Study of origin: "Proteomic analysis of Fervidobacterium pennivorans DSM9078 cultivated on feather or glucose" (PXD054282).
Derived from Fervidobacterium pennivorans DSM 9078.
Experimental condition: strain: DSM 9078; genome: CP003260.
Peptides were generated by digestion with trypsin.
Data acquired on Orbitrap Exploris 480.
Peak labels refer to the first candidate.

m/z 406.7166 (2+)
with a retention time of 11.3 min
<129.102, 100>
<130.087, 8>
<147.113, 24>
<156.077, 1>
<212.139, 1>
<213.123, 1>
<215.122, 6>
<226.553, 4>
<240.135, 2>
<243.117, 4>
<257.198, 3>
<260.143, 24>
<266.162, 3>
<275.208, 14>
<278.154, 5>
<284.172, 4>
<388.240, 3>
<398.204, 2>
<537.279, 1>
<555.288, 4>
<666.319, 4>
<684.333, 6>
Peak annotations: 147.11 [y1] | 284.17 [y2] | 555.29 [y5] | 684.33 [y6] | 666.32 [b6] | 129.10 [y1-H2O] | 130.09 [y1-NH3] | 266.16 [y2-H2O] | 537.28 [y5-H2O] | 240.14 [b2-H2O] | 398.20 [precursor-NH3^2]
Interpretation: KEAAEHK (99%)
Modified residues: none | Formula: C34H57N11O12 | Theoretical neutral mass: 811.4188 Da | Protein: Phosphotransacetylase (Ferpe_0345, H9UAE3) | Protein's organism: Fervidobacterium pennivorans